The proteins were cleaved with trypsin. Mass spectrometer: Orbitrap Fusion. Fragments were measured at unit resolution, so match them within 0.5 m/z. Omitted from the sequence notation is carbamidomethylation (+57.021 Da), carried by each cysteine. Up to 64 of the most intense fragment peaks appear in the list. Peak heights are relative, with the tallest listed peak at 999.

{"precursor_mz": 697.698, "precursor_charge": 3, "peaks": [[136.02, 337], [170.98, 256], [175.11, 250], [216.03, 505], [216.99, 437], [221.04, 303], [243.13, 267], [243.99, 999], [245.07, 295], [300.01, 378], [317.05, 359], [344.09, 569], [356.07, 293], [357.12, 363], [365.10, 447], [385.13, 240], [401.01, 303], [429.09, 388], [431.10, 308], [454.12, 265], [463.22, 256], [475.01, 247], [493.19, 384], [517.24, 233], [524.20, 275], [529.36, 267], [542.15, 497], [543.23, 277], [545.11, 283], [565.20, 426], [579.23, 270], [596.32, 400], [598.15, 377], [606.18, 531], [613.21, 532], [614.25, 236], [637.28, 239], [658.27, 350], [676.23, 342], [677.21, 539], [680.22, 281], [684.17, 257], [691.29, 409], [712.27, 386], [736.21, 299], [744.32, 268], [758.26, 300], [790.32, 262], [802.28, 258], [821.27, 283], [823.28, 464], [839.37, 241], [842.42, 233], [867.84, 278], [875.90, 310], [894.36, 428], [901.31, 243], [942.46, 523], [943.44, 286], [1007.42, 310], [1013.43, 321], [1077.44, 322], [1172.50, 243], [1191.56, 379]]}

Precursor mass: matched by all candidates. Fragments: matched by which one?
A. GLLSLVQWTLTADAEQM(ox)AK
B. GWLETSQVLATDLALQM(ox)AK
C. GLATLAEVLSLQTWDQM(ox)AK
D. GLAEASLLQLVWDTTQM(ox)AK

B fits best. b and y ions that find a matching peak: 5 for A, 12 for B, 3 for C and 4 for D.

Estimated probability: 99%
Fragment annotation: 243.99 -> b2, 677.21 -> y6, 606.18 -> y5, 216.03 -> a2, 365.10 -> y3, 596.32 -> y11 2+, 493.19 -> y4, 357.12 -> b3, 1077.44 -> y10, 867.84 -> y16 2+, 744.32 -> y14-NH3 2+ or y14-H2O 2+, 790.32 -> y7, 802.28 -> b7, 901.31 -> b8, 1172.50 -> y11-H2O